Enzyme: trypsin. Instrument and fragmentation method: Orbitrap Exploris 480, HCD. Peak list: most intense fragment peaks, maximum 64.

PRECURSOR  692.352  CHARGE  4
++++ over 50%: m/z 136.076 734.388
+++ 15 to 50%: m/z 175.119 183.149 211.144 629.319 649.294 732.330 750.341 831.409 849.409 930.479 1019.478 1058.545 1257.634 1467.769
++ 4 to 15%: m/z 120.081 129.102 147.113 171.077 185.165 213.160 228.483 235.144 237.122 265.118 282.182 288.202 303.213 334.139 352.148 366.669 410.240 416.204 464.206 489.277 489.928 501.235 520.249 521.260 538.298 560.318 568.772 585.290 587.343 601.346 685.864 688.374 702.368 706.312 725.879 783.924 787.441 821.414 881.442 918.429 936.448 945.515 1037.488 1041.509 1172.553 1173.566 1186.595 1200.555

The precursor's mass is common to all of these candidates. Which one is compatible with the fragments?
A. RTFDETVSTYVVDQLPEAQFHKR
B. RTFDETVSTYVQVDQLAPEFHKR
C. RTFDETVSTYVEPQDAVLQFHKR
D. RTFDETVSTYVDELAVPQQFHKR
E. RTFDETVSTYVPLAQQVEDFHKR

Option E, RTFDETVSTYVPLAQQVEDFHKR.

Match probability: 99%
Labelled peaks: 175.119 -> y1 +R, 303.213 -> y2 +K, 587.343 -> y4 +FH, 702.368 -> y5 +D, 831.409 -> y6 +E, 416.204 -> y6(2+), 930.479 -> y7 +V, 1058.545 -> y8 +Q, 1186.595 -> y9 +Q, 1257.634 -> y10 +A, 629.319 -> y10(2+), 685.864 -> y11(2+) +L, 1467.769 -> y12 +P, 734.388 -> y12(2+), 489.928 -> y12(3+), 783.924 -> y13(2+) +V, 520.249 -> b4, 649.294 -> b5 +E, 750.341 -> b6 +T, 849.409 -> b7 +V, 936.448 -> b8 +S, 1037.488 -> b9 +T, 1200.555 -> b10 +Y, 1041.509 -> y8-NH3, 521.260 -> y8-NH3(2+), 585.290 -> y9-NH3(2+), 725.879 -> y12-NH3(2+), 732.330 -> b6-H2O, 366.669 -> b6-H2O(2+), 918.429 -> b8-H2O, 1019.478 -> b9-H2O, 821.414 -> a7, 1172.553 -> a10, 183.149 -> PL-CO internal, 211.144 -> PL internal, 237.122 -> TY-CO internal, 265.118 -> TY internal, 282.182 -> PLA internal, 334.139 -> STY-H2O internal, 352.148 -> STY internal, 410.240 -> PLAQ internal, 538.298 -> PLAQQ internal, 120.081 -> immonium F, 136.076 -> immonium Y, 1173.566 -> a10 M+1